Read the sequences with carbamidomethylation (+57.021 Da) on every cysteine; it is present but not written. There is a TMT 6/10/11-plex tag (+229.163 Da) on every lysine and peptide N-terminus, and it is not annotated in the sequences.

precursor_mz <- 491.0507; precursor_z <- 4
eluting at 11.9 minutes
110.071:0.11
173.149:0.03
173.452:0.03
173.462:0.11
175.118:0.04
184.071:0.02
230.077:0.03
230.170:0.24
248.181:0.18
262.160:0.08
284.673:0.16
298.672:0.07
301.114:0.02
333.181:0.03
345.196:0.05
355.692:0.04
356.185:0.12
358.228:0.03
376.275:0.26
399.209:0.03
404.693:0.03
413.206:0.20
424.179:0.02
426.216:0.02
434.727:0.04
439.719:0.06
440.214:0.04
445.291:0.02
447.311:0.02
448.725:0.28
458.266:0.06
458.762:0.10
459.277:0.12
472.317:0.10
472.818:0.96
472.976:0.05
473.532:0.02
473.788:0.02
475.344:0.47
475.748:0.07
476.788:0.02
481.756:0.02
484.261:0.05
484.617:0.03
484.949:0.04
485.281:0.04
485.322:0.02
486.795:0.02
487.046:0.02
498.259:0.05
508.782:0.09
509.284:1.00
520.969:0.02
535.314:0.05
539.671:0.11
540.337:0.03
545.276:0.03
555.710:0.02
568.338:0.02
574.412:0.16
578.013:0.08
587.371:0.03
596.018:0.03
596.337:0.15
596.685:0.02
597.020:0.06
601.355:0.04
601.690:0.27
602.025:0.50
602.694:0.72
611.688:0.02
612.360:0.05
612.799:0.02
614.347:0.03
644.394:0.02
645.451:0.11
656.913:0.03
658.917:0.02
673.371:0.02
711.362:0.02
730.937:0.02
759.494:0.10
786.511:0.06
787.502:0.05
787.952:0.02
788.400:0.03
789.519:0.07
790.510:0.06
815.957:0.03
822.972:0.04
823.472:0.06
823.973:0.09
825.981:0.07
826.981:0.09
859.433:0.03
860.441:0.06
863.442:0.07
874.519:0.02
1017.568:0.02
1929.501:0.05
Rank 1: DAEKDPNKK (prob. 70%); alternatively anything else (prob. 30%)
Measured neutral mass: 1960.174 Da
Peak assignments:
m/z 509.284: b(5)^2
m/z 472.818: y(4)^2
m/z 376.275: y(1)
m/z 230.170: whole tag
m/z 539.671: y(8)^3
m/z 345.196: b(1)
m/z 472.976: y(6)^3
m/z 545.276: b(3)
m/z 1017.568: b(5)
m/z 673.371: int. AEKD
m/z 486.795: prec-NH3^4
m/z 487.046: prec-NH3^4 isotope

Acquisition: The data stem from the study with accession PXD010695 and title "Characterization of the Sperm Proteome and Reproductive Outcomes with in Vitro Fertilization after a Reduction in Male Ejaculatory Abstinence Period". Derived from Homo sapiens. Sample conditions: material: sperm from semen; clinical group: normal. Peptides were generated by digestion with trypsin. Instrument used: Orbitrap Fusion. Fragmentation used: HCD.